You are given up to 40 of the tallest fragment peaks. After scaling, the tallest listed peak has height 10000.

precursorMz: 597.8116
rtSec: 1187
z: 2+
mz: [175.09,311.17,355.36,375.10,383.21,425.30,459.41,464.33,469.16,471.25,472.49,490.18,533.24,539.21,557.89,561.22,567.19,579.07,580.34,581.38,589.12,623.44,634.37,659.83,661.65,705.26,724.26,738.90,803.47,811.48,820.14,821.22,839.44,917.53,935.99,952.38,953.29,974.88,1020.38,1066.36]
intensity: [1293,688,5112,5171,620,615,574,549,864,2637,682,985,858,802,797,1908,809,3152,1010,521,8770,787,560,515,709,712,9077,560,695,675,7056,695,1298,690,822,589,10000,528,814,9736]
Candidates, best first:
1. KINDYADSLR (confidence 0.99)
Molecular formula: C51H83N15O18 | Precursor mass error: +3.8 ppm | Matched intensity: 62% | Protein match: Probable cell division protein WhiA (whiA, A0A2T5IMF3) | Protein positions: 298-307 | Measured neutral mass: 1193.609 Da | Residues whose order the peaks leave open: S8-L9
Peak identities:
* 953.29 = y8
* 1066.36 = y9
* 724.26 = y6
* 589.12 = precursor-H2O^2
* 375.10 = y3
* 471.25 = b4
* 561.22 = y5
* 839.44 = y7
* 175.09 = y1
* 490.18 = y4
* 1020.38 = b9
* 705.26 = b6
* 634.37 = b5

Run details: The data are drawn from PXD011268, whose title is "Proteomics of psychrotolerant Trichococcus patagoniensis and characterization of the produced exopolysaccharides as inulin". The biological material was derived from Trichococcus patagoniensis. Sample conditions: strain: DSM 18806T; material: cells; treatment: growth at 0 °C; extract: French press lysate, in-gel tryptic digest; fraction: gel slice c. The protease here was trypsin. Data were collected with CID fragmentation on LTQ Orbitrap. Expect fragment mass errors of up to 0.5 m/z.